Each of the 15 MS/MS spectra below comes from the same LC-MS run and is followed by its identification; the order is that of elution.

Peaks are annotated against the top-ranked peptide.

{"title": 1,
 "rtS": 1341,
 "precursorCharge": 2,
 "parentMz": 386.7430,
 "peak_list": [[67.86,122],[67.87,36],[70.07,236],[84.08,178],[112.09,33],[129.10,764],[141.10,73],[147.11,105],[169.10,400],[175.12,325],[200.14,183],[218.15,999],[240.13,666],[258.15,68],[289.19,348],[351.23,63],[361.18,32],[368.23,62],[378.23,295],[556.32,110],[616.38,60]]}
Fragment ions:
147.11 → y(1) +K
218.15 → y(2) +A
289.19 → y(3) +A
351.23 → y(6)++ +KRQ
200.14 → b(2) +AK
129.10 → y(1)-H2O
556.32 → y(5)-NH3
378.23 → precursor-NH3++
84.08 → Imm-K-NH3
112.09 → Imm-R-NH3
Possible peptides:
1. AKRQAAK (prob. 98%)

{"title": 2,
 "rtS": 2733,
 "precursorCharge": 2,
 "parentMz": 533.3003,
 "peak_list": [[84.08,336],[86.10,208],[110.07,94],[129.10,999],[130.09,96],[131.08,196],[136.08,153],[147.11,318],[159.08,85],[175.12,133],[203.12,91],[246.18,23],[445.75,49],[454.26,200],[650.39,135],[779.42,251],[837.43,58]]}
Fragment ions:
147.11 → y(1) +K
246.18 → y(2) +V
650.39 → y(6)
779.42 → y(7) +E
454.26 → y(8)++ +K
159.08 → b(2) +SA
129.10 → y(1)-H2O
130.09 → y(1)-NH3
445.75 → y(8)-NH3++
131.08 → a(2)
84.08 → Imm-K-NH3
136.08 → Imm-Y
Possible peptides:
1. SAKEAVAYVK (prob. 99%)

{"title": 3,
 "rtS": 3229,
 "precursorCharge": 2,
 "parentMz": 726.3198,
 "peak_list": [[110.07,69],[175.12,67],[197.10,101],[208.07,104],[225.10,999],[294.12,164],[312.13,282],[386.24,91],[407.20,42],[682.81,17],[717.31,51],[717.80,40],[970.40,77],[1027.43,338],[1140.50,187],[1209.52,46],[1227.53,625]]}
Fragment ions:
175.12 → y(1) +R
970.40 → y(8)
1027.43 → y(9) +G
1140.50 → y(10) +I
1227.53 → y(11) +S
682.81 → y(12)++ +H
225.10 → b(2) +SH
312.13 → b(3) +S
1209.52 → y(11)-H2O
294.12 → b(3)-H2O
407.20 → b(4)-H2O
197.10 → a(2)
717.31 → precursor-H2O++
717.80 → precursor-NH3++
110.07 → Imm-H
Possible peptides:
1. SHSIGGNSNYMER (prob. 99%)

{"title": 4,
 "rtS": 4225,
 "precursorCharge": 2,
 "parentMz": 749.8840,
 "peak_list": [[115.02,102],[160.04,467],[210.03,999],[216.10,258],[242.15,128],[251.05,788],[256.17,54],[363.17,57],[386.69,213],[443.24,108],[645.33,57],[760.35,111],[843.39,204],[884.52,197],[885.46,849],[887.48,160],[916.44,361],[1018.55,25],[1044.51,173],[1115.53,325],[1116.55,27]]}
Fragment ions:
645.33 → y(6)
760.35 → y(7) +D
916.44 → y(9) +GV
1044.51 → y(10) +Q
1115.53 → y(11) +A
256.17 → b(3) +AAL
Possible peptides:
1. AALQAQGVDAEQAAR (prob. 90%)

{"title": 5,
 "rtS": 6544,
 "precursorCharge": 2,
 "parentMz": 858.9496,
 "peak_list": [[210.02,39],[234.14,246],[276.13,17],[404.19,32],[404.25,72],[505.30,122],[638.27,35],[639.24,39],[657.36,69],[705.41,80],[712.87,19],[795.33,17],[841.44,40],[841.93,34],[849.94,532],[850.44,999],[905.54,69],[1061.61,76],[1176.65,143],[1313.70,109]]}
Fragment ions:
234.14 → y(2) +SK
404.25 → y(4) +GI
505.30 → y(5) +T
705.41 → y(7) +TV
905.54 → y(9) +TV
1061.61 → y(11) +GV
1176.65 → y(12) +D
1313.70 → y(13) +H
657.36 → y(13)++
276.13 → b(2) +QF
404.19 → b(3) +Q
712.87 → y(14)-NH3++
638.27 → b(5)-H2O
639.24 → b(5)-NH3
849.94 → precursor-H2O++
850.44 → precursor-NH3++
Possible peptides:
1. QFQHDGVTVTVTGISK (prob. 99%)

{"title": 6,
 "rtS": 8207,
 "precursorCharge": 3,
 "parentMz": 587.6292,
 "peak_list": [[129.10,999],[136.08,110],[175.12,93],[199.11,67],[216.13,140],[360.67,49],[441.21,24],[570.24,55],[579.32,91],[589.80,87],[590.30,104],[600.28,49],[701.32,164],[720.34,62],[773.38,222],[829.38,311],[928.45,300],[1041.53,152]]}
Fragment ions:
600.28 → y(4)
701.32 → y(5) +T
829.38 → y(6) +Q
928.45 → y(7) +V
1041.53 → y(8) +L
589.80 → y(9)++ +H
773.38 → y(12)++ +FGY
216.13 → b(2) +SK
720.34 → b(6)
360.67 → b(6)++
199.11 → b(2)-NH3
136.08 → Imm-Y
590.30 → y(9)++ iso1
Possible peptides:
1. SKFGYHLVQTFYRD (prob. 99%)

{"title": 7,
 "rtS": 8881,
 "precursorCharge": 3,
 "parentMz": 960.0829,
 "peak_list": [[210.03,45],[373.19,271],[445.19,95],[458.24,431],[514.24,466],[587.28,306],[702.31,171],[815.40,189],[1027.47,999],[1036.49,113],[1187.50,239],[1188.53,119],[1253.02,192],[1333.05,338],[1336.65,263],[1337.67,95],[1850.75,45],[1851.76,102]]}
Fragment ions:
458.24 → y(4)
587.28 → y(5) +E
702.31 → y(6) +D
815.40 → y(7) +L
1027.47 → y(9) +PD
514.24 → y(9)++
1187.50 → y(21)++
1253.02 → y(22)++ +M
1333.05 → y(23)++ +C[Carbamidomethyl]
373.19 → b(3) +LVC[Carbamidomethyl]
1036.49 → b(9)
1850.75 → b(16)
1851.76 → b(16) iso1
Possible peptides:
1. LVC[Carbamidomethyl]MSAFRAPDDDQDEPDLDEPADR as its M+1 isotope (prob. 90%)

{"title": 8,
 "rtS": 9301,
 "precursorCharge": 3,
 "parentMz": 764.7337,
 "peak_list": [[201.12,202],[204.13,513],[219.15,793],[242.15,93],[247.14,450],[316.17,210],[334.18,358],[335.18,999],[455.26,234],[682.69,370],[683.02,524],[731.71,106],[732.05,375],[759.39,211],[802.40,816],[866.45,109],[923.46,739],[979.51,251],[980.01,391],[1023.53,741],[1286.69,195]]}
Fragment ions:
204.13 → y(2) +GK
335.18 → y(3) +M
802.40 → y(15)++
866.45 → y(16)++ +K
923.46 → y(17)++ +N
980.01 → y(18)++ +I
1023.53 → y(19)++ +S
682.69 → y(19)+++
731.71 → y(20)+++ +F
247.14 → b(2) +VF
334.18 → b(3) +S
979.51 → b(18)++
316.17 → b(3)-H2O
219.15 → a(2)
201.12 → int. SI
683.02 → y(19)+++ iso1
Possible peptides:
1. VFSINKGSIPVRNDMLADMGK (prob. 90%)

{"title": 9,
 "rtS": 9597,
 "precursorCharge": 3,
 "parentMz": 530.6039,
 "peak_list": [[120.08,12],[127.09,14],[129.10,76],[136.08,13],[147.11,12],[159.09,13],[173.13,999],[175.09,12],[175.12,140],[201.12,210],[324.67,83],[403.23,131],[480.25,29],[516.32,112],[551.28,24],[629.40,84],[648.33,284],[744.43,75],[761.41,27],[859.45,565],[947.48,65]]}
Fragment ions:
147.11 → y(1) +K
480.25 → y(4) +GFE
551.28 → y(5) +A
648.33 → y(6) +P
324.67 → y(6)++
761.41 → y(7) +L
129.10 → y(1)-H2O
175.09 → a(2)
120.08 → Imm-F
Possible peptides:
1. AMEQAIANLPAGFEK (prob. 90%)
Likely co-fragmented peptide: SIDDLILDR (2+), giving y(1) 175.12, b(2) 201.12, y(3) 403.23, y(4) 516.32, y(5) 629.40, y(6) 744.43, y(7) 859.45

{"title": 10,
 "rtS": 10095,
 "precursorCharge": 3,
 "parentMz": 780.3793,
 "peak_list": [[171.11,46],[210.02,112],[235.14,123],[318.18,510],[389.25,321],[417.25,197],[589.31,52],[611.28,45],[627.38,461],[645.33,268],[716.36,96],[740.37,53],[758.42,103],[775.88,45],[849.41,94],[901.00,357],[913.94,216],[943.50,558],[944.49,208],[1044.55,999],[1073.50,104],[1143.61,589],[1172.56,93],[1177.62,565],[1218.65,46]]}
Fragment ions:
611.28 → y(5)
1177.62 → y(10)
589.31 → y(10)++
740.37 → y(13)++ +C[Carbamidomethyl]AA
775.88 → y(14)++ +A
849.41 → y(15)++ +F
913.94 → y(16)++ +E
171.11 → b(2) +GI
Possible peptides:
1. GIENVEFAC[Carbamidomethyl]AAPEVLKGEYSR (prob. 90%)

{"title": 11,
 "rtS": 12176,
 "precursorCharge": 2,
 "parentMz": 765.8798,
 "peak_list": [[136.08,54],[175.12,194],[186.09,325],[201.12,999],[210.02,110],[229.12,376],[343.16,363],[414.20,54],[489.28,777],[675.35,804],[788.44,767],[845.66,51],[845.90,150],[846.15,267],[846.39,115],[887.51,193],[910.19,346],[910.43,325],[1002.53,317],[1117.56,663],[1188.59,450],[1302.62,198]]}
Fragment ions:
175.12 → y(1) +R
489.28 → y(4) +SLN
675.35 → y(5) +W
788.44 → y(6) +L
887.51 → y(7) +V
1002.53 → y(8) +D
1117.56 → y(9) +D
1188.59 → y(10) +A
229.12 → b(2) +DL
343.16 → b(3) +N
414.20 → b(4) +A
201.12 → a(2)
186.09 → int. NA
Possible peptides:
1. DLNADDVLWSLNR (prob. 99%)

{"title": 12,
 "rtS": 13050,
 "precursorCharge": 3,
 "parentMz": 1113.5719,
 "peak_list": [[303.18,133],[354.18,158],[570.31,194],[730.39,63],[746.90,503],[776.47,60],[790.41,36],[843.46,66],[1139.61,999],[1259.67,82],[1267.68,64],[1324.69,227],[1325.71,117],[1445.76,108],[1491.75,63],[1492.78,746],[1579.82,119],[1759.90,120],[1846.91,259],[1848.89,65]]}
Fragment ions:
303.18 → y(3) +GAR
730.39 → y(7)
843.46 → y(8) +L
1139.61 → y(11) +PAQ
570.31 → y(11)++
1267.68 → y(13) +GA
1324.69 → y(14) +G
1492.78 → y(16) +PA
746.90 → y(16)++
1579.82 → y(17) +S
790.41 → y(17)++
776.47 → b(7)
1259.67 → b(12)
1445.76 → b(13) +W
1759.90 → b(17)
1846.91 → b(18) +S
354.18 → int. PAGGA
Possible peptides:
1. LAILDLHPTGPMWGEGASPAGGAPAQLENAIGAR (prob. 90%)

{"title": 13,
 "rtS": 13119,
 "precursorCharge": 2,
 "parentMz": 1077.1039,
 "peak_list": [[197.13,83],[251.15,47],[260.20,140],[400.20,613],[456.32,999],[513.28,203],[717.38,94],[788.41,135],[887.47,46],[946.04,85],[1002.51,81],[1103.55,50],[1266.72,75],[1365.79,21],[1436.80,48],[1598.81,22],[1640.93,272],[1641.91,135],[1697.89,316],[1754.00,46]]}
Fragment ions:
260.20 → y(2) +IK
456.32 → y(4) +PV
1266.72 → y(12)
1365.79 → y(13) +V
1640.93 → y(16) +GFA
1754.00 → y(17) +I
946.04 → y(18)++ +H
400.20 → b(3) +YVH
513.28 → b(4) +I
717.38 → b(6) +GF
788.41 → b(7) +A
887.47 → b(8) +V
1002.51 → b(9) +D
1103.55 → b(10) +T
1598.81 → b(15)
1697.89 → b(16) +V
197.13 → int. VP
251.15 → int. HI
Possible peptides:
1. YVHIGFAVDTPDGLLVPVIK (prob. 99%)

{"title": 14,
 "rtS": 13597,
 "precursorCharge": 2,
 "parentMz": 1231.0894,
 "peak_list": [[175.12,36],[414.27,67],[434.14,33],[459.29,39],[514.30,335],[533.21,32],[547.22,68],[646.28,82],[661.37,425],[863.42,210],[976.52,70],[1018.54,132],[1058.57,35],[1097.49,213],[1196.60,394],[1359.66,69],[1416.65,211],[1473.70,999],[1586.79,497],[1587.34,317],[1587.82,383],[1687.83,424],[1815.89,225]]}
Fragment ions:
175.12 → y(1) +R
514.30 → y(4) +PLE
661.37 → y(5) +F
863.42 → y(7) +SD
976.52 → y(8) +L
1196.60 → y(10) +GY
1359.66 → y(11) +Y
1473.70 → y(13) +GG
1586.79 → y(14) +L
1687.83 → y(15) +T
1815.89 → y(16) +Q
533.21 → b(5)
646.28 → b(6) +L
434.14 → int. C[Carbamidomethyl]SDA
Possible peptides:
1. VC[Carbamidomethyl]SDALQTLGGYGYLSDFPLER (prob. 99%)

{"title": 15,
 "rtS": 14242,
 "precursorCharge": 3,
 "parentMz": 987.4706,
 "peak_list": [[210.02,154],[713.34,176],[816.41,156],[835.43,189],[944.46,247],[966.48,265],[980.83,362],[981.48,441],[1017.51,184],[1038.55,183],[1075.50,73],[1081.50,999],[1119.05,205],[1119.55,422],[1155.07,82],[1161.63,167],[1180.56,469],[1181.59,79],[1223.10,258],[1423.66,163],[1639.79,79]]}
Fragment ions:
835.43 → y(7)
966.48 → y(8) +M
1081.50 → y(9) +D
1180.56 → y(10) +V
1423.66 → y(12) +NE
944.46 → b(9)
1075.50 → b(10) +M
1017.51 → y(9)-CH4SO
981.48 → precursor-H2O+++
Possible peptides:
1. LVEAQSNMAMLTTFNEVDMTEVM[Oxidation]ALR (prob. 85%)

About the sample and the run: Taxonomy: Pseudomonas putida KT2440. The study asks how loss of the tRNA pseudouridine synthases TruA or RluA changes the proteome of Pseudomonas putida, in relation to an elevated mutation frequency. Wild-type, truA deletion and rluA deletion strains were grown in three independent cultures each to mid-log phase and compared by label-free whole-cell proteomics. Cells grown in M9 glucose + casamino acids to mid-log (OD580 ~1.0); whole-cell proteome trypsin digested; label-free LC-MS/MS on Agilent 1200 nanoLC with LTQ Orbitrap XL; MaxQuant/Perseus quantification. The sample was digested using trypsin. Acquired on LTQ Orbitrap XL.